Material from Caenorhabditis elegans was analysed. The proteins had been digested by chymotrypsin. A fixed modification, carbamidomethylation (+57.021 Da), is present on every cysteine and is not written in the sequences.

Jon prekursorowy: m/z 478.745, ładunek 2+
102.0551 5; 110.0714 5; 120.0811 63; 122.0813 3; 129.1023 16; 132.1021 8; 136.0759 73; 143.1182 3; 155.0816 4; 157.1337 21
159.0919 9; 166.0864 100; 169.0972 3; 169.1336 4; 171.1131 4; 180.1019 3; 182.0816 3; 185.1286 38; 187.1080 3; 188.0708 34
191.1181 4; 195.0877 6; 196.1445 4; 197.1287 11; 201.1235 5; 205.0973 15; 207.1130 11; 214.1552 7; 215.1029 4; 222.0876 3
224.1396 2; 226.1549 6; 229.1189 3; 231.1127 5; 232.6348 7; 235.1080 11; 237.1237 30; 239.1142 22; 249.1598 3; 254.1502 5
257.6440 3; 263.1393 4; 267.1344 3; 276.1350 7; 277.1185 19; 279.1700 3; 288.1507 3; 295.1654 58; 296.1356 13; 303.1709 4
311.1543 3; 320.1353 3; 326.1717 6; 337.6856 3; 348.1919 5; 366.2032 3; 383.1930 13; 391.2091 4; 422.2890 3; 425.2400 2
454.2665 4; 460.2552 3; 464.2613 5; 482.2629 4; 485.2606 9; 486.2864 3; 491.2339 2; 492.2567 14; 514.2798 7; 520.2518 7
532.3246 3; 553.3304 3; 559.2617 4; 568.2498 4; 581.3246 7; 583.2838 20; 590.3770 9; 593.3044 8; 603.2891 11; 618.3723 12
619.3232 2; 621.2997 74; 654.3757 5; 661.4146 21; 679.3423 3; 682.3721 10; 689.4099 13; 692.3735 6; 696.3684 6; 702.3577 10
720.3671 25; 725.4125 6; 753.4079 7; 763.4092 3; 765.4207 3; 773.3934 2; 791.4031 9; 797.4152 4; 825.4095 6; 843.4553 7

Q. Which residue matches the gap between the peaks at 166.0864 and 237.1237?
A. Gap of 71.0373 observed, consistent with residue mass 71.0371 for alanine (A).

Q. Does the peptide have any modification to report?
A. No, none to report.

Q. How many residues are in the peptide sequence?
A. It contains 9 residues.

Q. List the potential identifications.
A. THGPVEVAF - 0.99

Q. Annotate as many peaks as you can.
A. 166.0864 is y1, 237.1237 is y2, 239.1142 is b2, 296.1356 is b3, 492.2567 is b5, 621.2997 is b6, 311.1543 is b6++, 720.3671 is b7, 791.4031 is b8, 603.2891 is b6-H2O, 702.3577 is b7-H2O, 773.3934 is b8-H2O, 464.2613 is a5, 593.3044 is a6, 692.3735 is a7, 763.4092 is a8, 254.1502 is internal GPV, 326.1717 is internal PVE, 383.1930 is internal GPVE, 391.2091 is internal HGPV, 425.2400 is internal PVEV, 102.0551 is E immonium, 110.0714 is H immonium, 120.0811 is F immonium

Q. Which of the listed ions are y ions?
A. y1 and y2.